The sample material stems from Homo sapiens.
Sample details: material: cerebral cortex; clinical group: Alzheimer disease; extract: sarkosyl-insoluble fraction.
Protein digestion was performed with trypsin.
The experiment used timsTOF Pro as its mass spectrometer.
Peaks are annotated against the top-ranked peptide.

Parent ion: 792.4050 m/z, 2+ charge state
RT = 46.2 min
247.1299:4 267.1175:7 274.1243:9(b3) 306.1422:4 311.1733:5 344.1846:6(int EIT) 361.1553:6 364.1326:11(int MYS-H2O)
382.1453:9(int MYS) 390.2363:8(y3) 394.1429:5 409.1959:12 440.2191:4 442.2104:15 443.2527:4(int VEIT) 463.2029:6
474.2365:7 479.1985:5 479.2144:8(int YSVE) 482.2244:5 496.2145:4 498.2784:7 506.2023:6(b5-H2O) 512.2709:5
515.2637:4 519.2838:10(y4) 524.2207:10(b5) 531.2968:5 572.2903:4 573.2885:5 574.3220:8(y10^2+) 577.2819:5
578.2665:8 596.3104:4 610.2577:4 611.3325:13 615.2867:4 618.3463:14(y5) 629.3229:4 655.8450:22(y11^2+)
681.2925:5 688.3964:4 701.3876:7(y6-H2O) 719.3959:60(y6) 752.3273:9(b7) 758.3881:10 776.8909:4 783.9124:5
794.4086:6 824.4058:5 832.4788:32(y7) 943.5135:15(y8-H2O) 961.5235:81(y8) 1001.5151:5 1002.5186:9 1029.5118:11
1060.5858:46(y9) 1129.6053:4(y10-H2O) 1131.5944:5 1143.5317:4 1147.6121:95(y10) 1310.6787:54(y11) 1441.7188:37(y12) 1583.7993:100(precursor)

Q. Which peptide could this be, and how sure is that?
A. AAMYSVEITVEKDK (very high, 99%)

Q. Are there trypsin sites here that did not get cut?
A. 1 missed: after K12.

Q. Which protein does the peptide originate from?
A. Paralemmin-1 (PALM, O75781), residues 167 to 180.

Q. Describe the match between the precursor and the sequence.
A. The computed m/z is 792.4029; the error is therefore +2.6 ppm.

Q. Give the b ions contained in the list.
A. b3, b5 and b7.